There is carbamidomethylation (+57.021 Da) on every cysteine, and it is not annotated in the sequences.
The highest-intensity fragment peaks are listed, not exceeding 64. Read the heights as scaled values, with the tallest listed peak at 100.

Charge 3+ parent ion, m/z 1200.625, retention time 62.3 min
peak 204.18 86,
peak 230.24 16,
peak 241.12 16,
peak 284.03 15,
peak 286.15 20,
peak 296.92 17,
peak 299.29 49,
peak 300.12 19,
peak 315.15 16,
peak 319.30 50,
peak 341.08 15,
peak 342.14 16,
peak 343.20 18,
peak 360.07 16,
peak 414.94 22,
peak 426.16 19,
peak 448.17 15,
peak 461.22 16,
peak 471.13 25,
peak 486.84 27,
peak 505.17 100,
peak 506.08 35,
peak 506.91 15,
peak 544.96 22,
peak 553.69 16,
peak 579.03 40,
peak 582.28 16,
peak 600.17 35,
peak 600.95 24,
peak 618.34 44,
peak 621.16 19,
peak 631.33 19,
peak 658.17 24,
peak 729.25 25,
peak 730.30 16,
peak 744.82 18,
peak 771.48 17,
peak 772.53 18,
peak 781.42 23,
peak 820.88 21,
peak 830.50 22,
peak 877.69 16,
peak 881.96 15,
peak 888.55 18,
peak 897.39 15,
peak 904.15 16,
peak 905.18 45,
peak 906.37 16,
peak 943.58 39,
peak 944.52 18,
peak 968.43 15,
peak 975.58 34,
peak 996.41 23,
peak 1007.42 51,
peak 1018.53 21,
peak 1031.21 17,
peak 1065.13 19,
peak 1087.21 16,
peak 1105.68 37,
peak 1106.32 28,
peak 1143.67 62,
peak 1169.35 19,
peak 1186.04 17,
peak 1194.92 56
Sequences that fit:
  TAIGKEETLSTVQLDFLLPERFDLTYIGEDGK via the M+1 peak: 0.70
Neutral mass: 3598.853 Da (M+1 peak)
Fragment assignments:
* 204.18 = y2
* 286.15 = b3
* 319.30 = y3
* 343.20 = b4
* 448.17 = y4
* 471.13 = b5
* 505.17 = y5
* 506.08 = y5 isotope
* 582.28 = b6-18
* 618.34 = y6
* 729.25 = b7
* 781.42 = y7
* 830.50 = b8
* 943.58 = b9
* 944.52 = b9 isotope
* 1007.42 = y17^2
* 1105.68 = y29^3

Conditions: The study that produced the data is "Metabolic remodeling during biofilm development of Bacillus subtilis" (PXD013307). Organism(s): Bacillus subtilis subsp. subtilis NCIB 3610 = ATCC 6051 = DSM 10. Experimental condition: strain: NCIB 3610; material: pellicle biofilm cells; time: 28 h. enzyme=trypsin. Fragmentation type: HCD. Fragments were measured at unit resolution, so match them within 0.5 m/z.